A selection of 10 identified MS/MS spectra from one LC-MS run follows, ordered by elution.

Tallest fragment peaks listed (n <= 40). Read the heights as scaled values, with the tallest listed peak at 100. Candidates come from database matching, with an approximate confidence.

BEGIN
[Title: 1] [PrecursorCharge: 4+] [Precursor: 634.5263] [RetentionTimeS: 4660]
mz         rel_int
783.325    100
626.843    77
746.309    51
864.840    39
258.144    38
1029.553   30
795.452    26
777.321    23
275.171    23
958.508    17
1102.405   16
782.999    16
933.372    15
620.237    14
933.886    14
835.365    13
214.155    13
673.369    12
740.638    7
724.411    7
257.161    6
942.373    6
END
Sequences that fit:
#1 GLQSGNLHTTATDHC[+57.0215]C[+57.0215]FC[+57.0215]AEQK: fairly high
Theoretical neutral mass: 2534.0737 Da
Bond coverage: 7 of 21
Peak labels: 275.17 (y2); 942.37 (y7); 1102.41 (y8); 620.24 (y9++); 864.84 (y14++); 933.37 (y15++); 746.31 (y19+++); 257.16 (y2-H2O); 258.14 (y2-NH3)

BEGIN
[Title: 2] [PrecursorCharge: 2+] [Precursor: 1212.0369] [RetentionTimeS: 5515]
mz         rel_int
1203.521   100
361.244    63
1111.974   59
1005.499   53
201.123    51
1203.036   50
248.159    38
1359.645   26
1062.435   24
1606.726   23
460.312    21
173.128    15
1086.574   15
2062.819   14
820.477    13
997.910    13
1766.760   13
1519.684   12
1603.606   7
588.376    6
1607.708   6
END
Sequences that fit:
#1 TVVENNC[+57.0215]SC[+57.0215]GSEHETMQVLTK: high
Theoretical neutral mass: 2422.0563 Da
Bond coverage: 13 of 20
Peak labels: 248.16 (y2); 361.24 (y3); 460.31 (y4); 588.38 (y5); 1086.57 (y9); 1359.65 (y12); 1519.68 (y13); 1606.73 (y14); 1766.76 (y15); 997.91 (y17++); 1062.44 (y18++); 1111.97 (y19++); 201.12 (b2); 1603.61 (b14); 2062.82 (b18); 173.13 (a2); 1203.04 (precursor-H2O++); 1203.52 (precursor-NH3++)

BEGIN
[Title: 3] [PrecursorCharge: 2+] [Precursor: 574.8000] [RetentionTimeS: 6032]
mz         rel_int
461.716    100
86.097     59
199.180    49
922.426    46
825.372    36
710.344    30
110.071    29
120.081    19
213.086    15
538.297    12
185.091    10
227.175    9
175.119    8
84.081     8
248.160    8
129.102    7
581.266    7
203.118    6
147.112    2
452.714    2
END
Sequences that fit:
#1 LLPDGDTYVR: high
Theoretical neutral mass: 1147.5873 Da
Bond coverage: 5 of 9
Peak labels: 175.12 (y1); 538.30 (y4); 710.34 (y6); 825.37 (y7); 922.43 (y8); 461.72 (y8++); 227.18 (b2); 452.71 (y8-H2O++); 199.18 (a2); 185.09 (int. PD-CO); 213.09 (int. PD); 86.10 (immonium L/I)

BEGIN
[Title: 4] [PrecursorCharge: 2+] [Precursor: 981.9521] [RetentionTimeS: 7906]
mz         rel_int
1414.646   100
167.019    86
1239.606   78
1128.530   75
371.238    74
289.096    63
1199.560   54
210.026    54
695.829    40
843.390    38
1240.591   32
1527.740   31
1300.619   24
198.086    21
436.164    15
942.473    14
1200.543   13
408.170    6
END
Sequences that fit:
#1 GC[+57.0215]AFINTAGEVGNADDPVR: high
Theoretical neutral mass: 1961.8901 Da
Bond coverage: 9 of 18
Peak labels: 371.24 (y3); 843.39 (y8); 942.47 (y9); 1128.53 (y11); 1199.56 (y12); 1300.62 (y13); 1414.65 (y14); 1527.74 (y15); 289.10 (b3); 436.16 (b4); 408.17 (a4)

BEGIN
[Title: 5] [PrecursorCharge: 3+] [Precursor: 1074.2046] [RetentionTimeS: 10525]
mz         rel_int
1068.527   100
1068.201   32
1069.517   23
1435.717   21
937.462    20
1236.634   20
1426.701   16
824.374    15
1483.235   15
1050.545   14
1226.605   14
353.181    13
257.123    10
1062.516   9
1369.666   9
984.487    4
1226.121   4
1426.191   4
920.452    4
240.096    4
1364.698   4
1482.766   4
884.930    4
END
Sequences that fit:
#1 QQIITADHDQHKEQIAQWLLANETFDK: fairly high
Theoretical neutral mass: 3219.5949 Da
Bond coverage: 10 of 26
Peak labels: 824.37 (y7); 937.46 (y8); 1050.55 (y9); 1236.63 (y10); 1364.70 (y11); 1435.72 (y12); 1226.12 (y20++); 1369.67 (y23++); 1426.19 (y24++); 1482.77 (y25++); 257.12 (b2); 920.45 (y8-NH3); 240.10 (b2-NH3); 353.18 (b3-NH3); 884.93 (b15-NH3++); 984.49 (b17-NH3++); 1068.20 (precursor-H2O+++); 1068.53 (precursor-NH3+++)

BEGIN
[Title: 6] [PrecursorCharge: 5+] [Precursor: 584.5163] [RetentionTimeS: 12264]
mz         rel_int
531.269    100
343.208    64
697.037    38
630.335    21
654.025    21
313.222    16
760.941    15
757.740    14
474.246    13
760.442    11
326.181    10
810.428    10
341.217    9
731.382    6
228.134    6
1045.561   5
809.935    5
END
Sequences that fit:
#1 LGGIIIHSLHPDDLHLLDEVTVGMPAR: fairly high
Theoretical neutral mass: 2917.5484 Da
Bond coverage: 10 of 26
Peak labels: 343.21 (y3); 474.25 (y4); 531.27 (y5); 630.34 (y6); 731.38 (y7); 228.13 (b3); 341.22 (b4); 809.94 (b15++); 654.03 (b18+++); 697.04 (b19+++); 326.18 (y3-NH3); 313.22 (a4)

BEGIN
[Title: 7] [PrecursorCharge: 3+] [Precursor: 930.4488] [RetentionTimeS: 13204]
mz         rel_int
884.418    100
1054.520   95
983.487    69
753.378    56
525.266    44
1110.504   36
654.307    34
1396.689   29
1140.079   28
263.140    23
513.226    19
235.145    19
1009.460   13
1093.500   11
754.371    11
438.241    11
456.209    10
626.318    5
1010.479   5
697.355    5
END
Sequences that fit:
#1 YVVENFQETPSVGDGLAVMVESYQK: fairly high
Theoretical neutral mass: 2788.3266 Da
Bond coverage: 11 of 24
Peak labels: 438.24 (y3); 525.27 (y4); 654.31 (y5); 753.38 (y6); 884.42 (y7); 983.49 (y8); 1054.52 (y9); 1396.69 (y13); 263.14 (b2); 1009.46 (b8); 1110.50 (b9); 1010.48 (y19-H2O++); 1093.50 (b9-NH3); 235.15 (a2); 456.21 (int. QETP)

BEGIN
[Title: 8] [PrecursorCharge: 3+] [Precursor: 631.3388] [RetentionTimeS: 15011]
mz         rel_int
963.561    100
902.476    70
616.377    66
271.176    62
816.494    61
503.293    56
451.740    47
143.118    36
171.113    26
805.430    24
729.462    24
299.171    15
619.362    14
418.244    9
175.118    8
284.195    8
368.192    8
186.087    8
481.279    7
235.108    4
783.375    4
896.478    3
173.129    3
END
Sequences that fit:
#1 AVLVFSLEMPGESLIMR: fairly high
Theoretical neutral mass: 1890.9947 Da
Bond coverage: 6 of 16
Peak labels: 175.12 (y1); 619.36 (y5); 805.43 (y7); 902.48 (y8); 451.74 (y8++); 171.11 (b2); 284.20 (b3); 143.12 (a2)

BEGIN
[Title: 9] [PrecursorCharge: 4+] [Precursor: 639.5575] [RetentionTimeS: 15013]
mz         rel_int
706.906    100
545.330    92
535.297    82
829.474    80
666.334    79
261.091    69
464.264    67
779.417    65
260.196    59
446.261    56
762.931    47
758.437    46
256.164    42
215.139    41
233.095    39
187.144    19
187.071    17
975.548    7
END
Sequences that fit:
#1 LTMADVMGESAYNDDLANVVADLK: fairly high
Theoretical neutral mass: 2554.1931 Da
Bond coverage: 6 of 23
Peak labels: 260.20 (y2); 446.26 (y4); 545.33 (y5); 758.44 (y7); 829.47 (y8); 215.14 (b2); 187.14 (a2)
Likely also present: AALVTLQDAGPVLMAFAAR (3+, m/z 639.02): 256.16 (b3); 464.26 (y4); 535.30 (y5); 666.33 (y6); 779.42 (y7); 975.55 (y9)

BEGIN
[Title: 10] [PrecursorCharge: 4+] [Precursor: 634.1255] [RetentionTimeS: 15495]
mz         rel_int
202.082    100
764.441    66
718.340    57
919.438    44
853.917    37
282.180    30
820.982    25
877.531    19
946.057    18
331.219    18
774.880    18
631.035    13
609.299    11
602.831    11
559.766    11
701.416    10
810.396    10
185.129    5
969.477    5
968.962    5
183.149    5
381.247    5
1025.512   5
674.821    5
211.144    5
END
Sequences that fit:
#1 LAFTPIHLLPLLAGYGQLLGNRR: fairly high
Theoretical neutral mass: 2532.4693 Da
Bond coverage: 7 of 22
Peak labels: 331.22 (y2); 602.83 (y11++); 764.44 (y14++); 820.98 (y15++); 877.53 (y16++); 946.06 (y17++); 631.04 (y17+++); 185.13 (b2)

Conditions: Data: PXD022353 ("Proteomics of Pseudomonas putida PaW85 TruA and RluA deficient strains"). The origin of the sample is Pseudomonas putida KT2440. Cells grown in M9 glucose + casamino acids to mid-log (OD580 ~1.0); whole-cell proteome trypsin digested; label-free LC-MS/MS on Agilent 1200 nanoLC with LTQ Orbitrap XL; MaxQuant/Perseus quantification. Conditions of this sample: strain: PaW85 (KT2440 isogenic); material: whole cells; genotype: wild type; medium: M9 glucose + casamino acids; time: mid-log phase. Proteins were subjected to digestion with trypsin. Measured on LTQ Orbitrap XL.